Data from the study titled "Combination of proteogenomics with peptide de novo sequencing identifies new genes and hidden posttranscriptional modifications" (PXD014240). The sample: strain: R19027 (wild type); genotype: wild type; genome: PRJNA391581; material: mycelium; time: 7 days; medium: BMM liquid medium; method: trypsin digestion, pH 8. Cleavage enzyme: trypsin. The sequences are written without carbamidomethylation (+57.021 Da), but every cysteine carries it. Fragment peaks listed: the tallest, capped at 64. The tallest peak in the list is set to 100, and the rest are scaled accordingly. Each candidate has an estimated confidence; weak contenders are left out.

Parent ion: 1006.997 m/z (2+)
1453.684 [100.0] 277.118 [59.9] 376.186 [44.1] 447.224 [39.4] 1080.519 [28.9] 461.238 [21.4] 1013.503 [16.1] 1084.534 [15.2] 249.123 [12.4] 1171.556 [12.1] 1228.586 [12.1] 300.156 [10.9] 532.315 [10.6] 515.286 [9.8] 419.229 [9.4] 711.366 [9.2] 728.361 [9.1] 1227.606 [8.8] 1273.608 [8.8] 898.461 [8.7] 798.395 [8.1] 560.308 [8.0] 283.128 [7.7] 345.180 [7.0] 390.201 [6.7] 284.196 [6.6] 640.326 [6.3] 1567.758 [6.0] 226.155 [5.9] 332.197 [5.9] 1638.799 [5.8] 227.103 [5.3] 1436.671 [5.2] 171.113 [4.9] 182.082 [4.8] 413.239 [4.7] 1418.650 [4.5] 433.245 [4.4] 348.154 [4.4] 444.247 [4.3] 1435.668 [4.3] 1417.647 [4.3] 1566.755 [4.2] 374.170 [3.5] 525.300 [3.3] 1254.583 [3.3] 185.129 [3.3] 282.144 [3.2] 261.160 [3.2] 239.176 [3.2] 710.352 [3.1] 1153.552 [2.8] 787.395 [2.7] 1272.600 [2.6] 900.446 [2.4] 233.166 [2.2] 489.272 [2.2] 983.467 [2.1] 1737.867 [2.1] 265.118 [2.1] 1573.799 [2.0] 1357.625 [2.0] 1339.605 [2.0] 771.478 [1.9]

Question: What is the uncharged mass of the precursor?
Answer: 2011.979 Da, i.e. (m/z − 1.00728) × 2.

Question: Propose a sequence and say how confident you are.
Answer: FEVALPEFPKEGIDASTY 99%

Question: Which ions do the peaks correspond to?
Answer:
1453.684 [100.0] [y13] 277.118 [59.9] [b2] 376.186 [44.1] [b3] 447.224 [39.4] [b4] 1080.519 [28.9] [y10] 461.238 [21.4] [?] 1013.503 [16.1] [?] 1084.534 [15.2] [?] 249.123 [12.4] [a2] 1171.556 [12.1] [?] 1228.586 [12.1] [?] 300.156 [10.9] [int(EVA)] 532.315 [10.6] [a5] 515.286 [9.8] [?] 419.229 [9.4] [a4] 711.366 [9.2] [?] 728.361 [9.1] [int(PEFPKE)] 1227.606 [8.8] [?] 1273.608 [8.8] [?] 898.461 [8.7] [?] 798.395 [8.1] [?] 560.308 [8.0] [b5] 283.128 [7.7] [y2] 345.180 [7.0] [?] 390.201 [6.7] [?] 284.196 [6.6] [int(VAL)] 640.326 [6.3] [int(PKEGID)] 1567.758 [6.0] [y14 iso1] 226.155 [5.9] [int(PK)] 332.197 [5.9] [?] 1638.799 [5.8] [?] 227.103 [5.3] [int(PE)] 1436.671 [5.2] [y13-H2O iso1] 171.113 [4.9] [int(VA)] 182.082 [4.8] [y1] 413.239 [4.7] [int(EVAL)] 1418.650 [4.5] [?] 433.245 [4.4] [?] 348.154 [4.4] [?] 444.247 [4.3] [?] 1435.668 [4.3] [y13-H2O] 1417.647 [4.3] [?] 1566.755 [4.2] [y14] 374.170 [3.5] [int(PEF)] 525.300 [3.3] [int(PKEGI)] 1254.583 [3.3] [?] 185.129 [3.3] [int(AL)] 282.144 [3.2] [int(EVA-H2O)] 261.160 [3.2] [?] 239.176 [3.2] [?] 710.352 [3.1] [?] 1153.552 [2.8] [?] 787.395 [2.7] [?] 1272.600 [2.6] [?] 900.446 [2.4] [?] 233.166 [2.2] [?] 489.272 [2.2] [?] 983.467 [2.1] [y9] 1737.867 [2.1] [?] 265.118 [2.1] [y2-H2O] 1573.799 [2.0] [?] 1357.625 [2.0] [?] 1339.605 [2.0] [y12-NH3] 771.478 [1.9] [?]

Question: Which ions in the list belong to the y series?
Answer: y1, y2, y9, y10, y13 and y14.